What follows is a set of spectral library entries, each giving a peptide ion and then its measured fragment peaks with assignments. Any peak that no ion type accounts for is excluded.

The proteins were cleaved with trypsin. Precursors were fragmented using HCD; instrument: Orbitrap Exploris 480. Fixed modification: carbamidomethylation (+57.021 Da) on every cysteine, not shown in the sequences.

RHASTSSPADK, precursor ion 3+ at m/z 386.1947
129.102 320 y1-H2O
130.086 275 y1-NH3
141.102 121 PA-CO internal
147.113 331 y1
147.587 356 b2(2+)
169.097 87 PA internal
183.106 295 b3(2+)
215.618 480 y4(2+)
217.616 277 b4-H2O(2+)
226.622 448 b4(2+)
244.129 63 y2-H2O
259.135 374 y5(2+)
262.140 453 y2
268.141 194 b5-H2O(2+)
277.143 171 b5(2+)
284.124 486 PAD internal
294.167 738 b2
302.652 221 y6(2+)
311.656 325 b6-H2O(2+)
333.176 367 y3
337.209 107 a3
355.173 120 b7-H2O(2+)
365.204 312 b3
371.157 143 SPAD internal
412.219 69 y4-H2O
424.242 125 a4
430.230 999 y4
434.224 240 b4-H2O
452.236 338 b4
517.259 340 y5
525.292 72 a5
535.275 140 b5-H2O
553.285 153 b5
604.293 373 y6
622.307 148 b6-H2O
640.317 84 b6
699.354 178 a7
705.344 192 y7
709.339 131 b7-H2O
727.350 178 b7
792.375 142 y8
Reliability: high

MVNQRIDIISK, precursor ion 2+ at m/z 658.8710
129.102 339 y1-H2O
130.086 170 y1-NH3
147.113 357 y1
201.124 64 IS internal
203.121 273 a2
216.134 178 y2-H2O
231.116 140 b2
234.144 811 y2
347.228 119 y3
429.219 230 b7(2+)
460.314 129 y4
593.356 68 y10(2+)
629.320 88 b5
649.867 76 precursor-H2O(2+)
650.360 105 precursor-NH3(2+)
857.429 999 b7
970.514 819 b8
1055.601 272 a9
1083.598 596 b9
1086.625 175 y9
1142.634 82 a10
1170.631 180 b10
Reliability: high